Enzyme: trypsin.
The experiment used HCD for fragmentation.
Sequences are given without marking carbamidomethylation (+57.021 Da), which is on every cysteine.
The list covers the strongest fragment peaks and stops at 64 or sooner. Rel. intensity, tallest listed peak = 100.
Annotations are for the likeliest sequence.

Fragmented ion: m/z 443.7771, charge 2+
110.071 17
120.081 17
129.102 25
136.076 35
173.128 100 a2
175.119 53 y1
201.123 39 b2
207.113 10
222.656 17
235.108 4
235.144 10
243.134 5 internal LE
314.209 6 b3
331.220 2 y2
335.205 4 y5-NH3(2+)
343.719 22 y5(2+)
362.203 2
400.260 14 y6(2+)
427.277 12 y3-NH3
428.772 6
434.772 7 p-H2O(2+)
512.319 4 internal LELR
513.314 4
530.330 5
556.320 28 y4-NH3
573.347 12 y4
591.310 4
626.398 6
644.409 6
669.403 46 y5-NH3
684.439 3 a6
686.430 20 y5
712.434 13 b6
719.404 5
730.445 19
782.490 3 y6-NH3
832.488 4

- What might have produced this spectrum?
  {"SLLELRR": 0.98}

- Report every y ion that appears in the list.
  y1, y2, y4, y5 and y6.